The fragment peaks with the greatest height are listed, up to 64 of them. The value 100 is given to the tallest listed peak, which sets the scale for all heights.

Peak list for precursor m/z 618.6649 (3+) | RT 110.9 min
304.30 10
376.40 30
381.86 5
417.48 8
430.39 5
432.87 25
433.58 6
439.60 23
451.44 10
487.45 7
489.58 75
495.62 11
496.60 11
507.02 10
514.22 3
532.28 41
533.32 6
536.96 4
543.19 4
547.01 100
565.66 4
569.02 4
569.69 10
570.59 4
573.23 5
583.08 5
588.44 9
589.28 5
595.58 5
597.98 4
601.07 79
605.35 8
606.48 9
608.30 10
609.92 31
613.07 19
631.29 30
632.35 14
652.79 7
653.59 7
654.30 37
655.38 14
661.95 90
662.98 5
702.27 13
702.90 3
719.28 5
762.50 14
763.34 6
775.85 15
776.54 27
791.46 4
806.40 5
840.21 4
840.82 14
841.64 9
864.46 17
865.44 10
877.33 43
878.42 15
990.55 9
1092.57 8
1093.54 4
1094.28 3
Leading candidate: (tmtpro)-MAFPLLDMVDLER, very high
Mods: a TMTpro tag on the N-terminus; Monoisotopic mass: 1852.9752 Da; Bond coverage: 10 of 12; Observed mass: 1852.973 Da
Peak identities:
y4	532.28
y5	631.29
y6(2+)	381.86
y7	877.33
y7(2+)	439.60
y8	990.55
y8(2+)	495.62
y10(2+)	601.07
b3	654.30
b4(2+)	376.40
b5	864.46
b5(2+)	432.87
b6(2+)	489.58
b7	1092.57
b7(2+)	547.01
b9(2+)	661.95
b10(2+)	719.28
b11(2+)	775.85
b12(2+)	840.82
y4-H2O	514.22
b9-H2O(2+)	652.79
y4+i	533.32
y5+i	632.35
b3+i	655.38
b5+i	865.44
y7+i	878.42
b7+i	1093.54

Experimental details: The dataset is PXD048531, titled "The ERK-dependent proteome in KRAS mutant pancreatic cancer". The analysed material came from Homo sapiens. Recorded for this sample: material: cultured cells; health: pancreatic ductal adenocarcinoma (KRAS mutant); extract: total peptides (global proteome); multiplexed conditions: SCH772984 1 uM vs vehicle (DMSO), 1 h and 24 h; fraction: 15. Proteolysis was carried out with trypsin. These are CID spectra acquired on Orbitrap Fusion Lumos. Fragment m/z values are accurate only to about 0.5.